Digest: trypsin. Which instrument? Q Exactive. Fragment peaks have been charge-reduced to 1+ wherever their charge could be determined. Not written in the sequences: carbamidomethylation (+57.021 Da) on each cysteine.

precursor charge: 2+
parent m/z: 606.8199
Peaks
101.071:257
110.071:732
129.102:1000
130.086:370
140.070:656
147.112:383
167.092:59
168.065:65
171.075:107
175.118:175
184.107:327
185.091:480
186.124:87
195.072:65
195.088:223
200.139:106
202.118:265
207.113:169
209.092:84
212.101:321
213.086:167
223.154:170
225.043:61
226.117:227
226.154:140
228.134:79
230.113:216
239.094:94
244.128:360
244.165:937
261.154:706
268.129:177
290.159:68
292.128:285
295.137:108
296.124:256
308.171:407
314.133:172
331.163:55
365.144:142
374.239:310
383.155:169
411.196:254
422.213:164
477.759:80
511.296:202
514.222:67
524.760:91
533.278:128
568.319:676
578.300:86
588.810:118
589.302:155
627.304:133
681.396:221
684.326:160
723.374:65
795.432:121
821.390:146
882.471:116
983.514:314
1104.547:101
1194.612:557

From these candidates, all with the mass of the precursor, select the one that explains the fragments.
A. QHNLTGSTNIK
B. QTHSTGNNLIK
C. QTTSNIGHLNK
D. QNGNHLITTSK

The answer is C.

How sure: 99%
What each peak is: 101.071 [a1] | 110.071 [imm. H] | 129.102 [y1-18] | 130.086 [y1-17] | 147.112 [y1] | 167.092 [internal GH-28] | 195.088 [internal GH] | 200.139 [internal NI-28] | 202.118 [a2] | 212.101 [b2-18] | 213.086 [b2-17] | 228.134 [internal NI] | 230.113 [b2] | 244.128 [y2-17] | 261.154 [y2] | 308.171 [internal IGH] | 314.133 [b3-17] | 331.163 [b3] | 374.239 [y3] | 411.196 [b8-18^2] | 422.213 [internal NIGH] | 511.296 [y4] | 514.222 [b5-18] | 524.760 [b10-18^2] | 568.319 [y5] | 627.304 [b6-18] | 681.396 [y6] | 684.326 [b7-18] | 795.432 [y7] | 821.390 [b8-18] | 882.471 [y8] | 983.514 [y9]